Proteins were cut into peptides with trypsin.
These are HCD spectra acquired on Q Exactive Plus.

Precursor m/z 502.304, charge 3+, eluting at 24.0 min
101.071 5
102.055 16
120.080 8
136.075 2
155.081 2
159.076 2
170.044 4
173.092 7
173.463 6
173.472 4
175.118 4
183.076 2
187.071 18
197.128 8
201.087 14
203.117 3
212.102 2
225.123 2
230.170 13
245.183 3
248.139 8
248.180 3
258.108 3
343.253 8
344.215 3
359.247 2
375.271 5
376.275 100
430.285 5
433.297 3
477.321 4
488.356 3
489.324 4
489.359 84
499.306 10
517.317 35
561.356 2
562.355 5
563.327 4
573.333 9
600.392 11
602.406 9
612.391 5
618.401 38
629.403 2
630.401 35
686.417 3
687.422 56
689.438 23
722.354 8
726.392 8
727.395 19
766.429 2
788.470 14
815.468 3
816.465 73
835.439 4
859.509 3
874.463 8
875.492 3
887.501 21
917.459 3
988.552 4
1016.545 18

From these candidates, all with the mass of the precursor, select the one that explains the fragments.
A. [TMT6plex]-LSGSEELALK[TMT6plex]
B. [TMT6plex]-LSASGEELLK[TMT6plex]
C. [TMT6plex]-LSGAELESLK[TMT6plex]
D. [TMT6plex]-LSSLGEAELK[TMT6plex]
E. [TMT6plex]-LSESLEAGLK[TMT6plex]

D, which is [TMT6plex]-LSSLGEAELK[TMT6plex]. How many b and y ions does each candidate match? 6 for A, 6 for B, 6 for C, 13 for D and 6 for E.

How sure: 99%
Marked peaks: y1 (376.275), y2 (489.359), b6 (816.465), b5 (687.422), y3 (618.401), b3 (517.317), b4 (630.401), y4 (689.438), b7 (887.501), int. GE (187.071), b8 (1016.545), immonium E (102.055), a6 (788.470), int. EA (201.087), intact tag (230.170), y3-H2O (600.392), b3-H2O (499.306), a4 (602.406), b1 (343.253), int. EA-CO (173.092), b4-H2O (612.391), b2 (430.285), a3 (489.324), a8 (988.552), a7 (859.509), y2++ (245.183), int. GEA (258.108), int. EA-H2O (183.076), int. GE-CO (159.076), y1-NH3 (359.247)